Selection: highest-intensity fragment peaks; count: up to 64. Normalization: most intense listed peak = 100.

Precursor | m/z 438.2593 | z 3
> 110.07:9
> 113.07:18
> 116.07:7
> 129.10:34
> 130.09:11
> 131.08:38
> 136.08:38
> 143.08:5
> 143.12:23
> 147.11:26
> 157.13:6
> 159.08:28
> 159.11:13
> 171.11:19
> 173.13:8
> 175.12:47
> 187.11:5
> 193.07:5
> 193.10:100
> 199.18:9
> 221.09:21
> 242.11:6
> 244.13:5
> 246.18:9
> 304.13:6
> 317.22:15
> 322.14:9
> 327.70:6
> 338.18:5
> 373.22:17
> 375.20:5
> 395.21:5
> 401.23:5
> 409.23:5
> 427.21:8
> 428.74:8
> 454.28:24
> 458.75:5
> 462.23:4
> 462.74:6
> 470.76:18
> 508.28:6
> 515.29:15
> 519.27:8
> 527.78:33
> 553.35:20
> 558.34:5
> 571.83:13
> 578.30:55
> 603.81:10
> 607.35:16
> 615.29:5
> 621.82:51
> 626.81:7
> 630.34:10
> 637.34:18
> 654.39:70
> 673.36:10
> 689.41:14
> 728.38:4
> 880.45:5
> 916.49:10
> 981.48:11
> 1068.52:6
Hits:
  VAIIDKDGKPTR | secure
Formula: C57H101N17O18
Monoisotopic mass: 1311.7510 Da
Bonds covered: 9 of 11
Protein match: Large ribosomal subunit protein uL24 (rplX, Q1MID0)
Termini: one end was not made by the enzyme
Order not shown by the fragments: G8-K9, P10-T11
What each peak is:
143.12	a2
171.11	b2
175.12	y1
373.22	y3
401.23	y7^2
458.75	y8^2
515.29	y9^2
558.34	y5
571.83	y10^2
607.35	y11^2
673.36	y6
916.49	y8

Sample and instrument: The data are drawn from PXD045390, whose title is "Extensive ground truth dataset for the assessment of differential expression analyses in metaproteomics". Protease used: trypsin. Which instrument and fragmentation? Orbitrap Exploris 480 and HCD.